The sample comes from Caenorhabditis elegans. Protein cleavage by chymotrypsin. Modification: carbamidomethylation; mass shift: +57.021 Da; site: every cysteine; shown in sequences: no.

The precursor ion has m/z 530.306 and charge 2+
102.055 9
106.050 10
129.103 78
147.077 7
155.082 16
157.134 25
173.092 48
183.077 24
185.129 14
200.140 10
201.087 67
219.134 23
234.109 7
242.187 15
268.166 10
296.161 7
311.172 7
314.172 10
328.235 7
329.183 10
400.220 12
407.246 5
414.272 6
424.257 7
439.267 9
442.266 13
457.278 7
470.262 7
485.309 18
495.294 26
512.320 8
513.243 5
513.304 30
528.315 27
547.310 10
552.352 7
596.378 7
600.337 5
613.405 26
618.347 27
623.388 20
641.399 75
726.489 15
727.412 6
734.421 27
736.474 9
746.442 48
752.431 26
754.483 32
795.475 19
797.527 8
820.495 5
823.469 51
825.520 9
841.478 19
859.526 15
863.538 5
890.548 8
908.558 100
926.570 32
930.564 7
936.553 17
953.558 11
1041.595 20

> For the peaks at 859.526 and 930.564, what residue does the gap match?
For a gap of 71.038, the match is alanine (A), with residue mass 71.037.

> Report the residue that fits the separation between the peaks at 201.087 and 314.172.
It works out to 113.085, which fits leucine or isoleucine (L/I) (residue mass 113.084).

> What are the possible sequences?
1. EAIKAKEALS, 0.99

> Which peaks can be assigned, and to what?
y1 +S (106.050), y2 +L (219.134), y5 +KEA (547.310), y6 +A (618.347), y7 +K (746.442), y8 +I (859.526), y9 +A (930.564), b2 +EA (201.087), b3 +I (314.172), b4 +K (442.266), b5 +A (513.304), b6 +K (641.399), b8 +EA (841.478), y6-H2O (600.337), b2-H2O (183.077), b3-H2O (296.161), b4-H2O (424.257), b5-H2O (495.294), b6-H2O (623.388), b7-H2O (752.431), b8-H2O (823.469), b9-H2O (936.553), a1 (102.055), a2 (173.092), a4 (414.272), a5 (485.309), a6 (613.405), internal AI-CO (157.134), internal AI (185.129), internal KA (200.140), internal IK (242.187), internal AKE-H2O (311.172), internal KAK (328.235), internal AKE (329.183), internal AKEA (400.220), internal KAKE (457.278)

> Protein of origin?
F-ATPase gamma subunit (CELE_Y69A2AR.18, Q95XJ0), residues 209 to 218.

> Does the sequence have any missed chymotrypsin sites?
1 found, after L9.

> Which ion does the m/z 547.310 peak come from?
The m/z 547.310 peak is y5, meaning the last 5 residues (KEALS), charge 1+.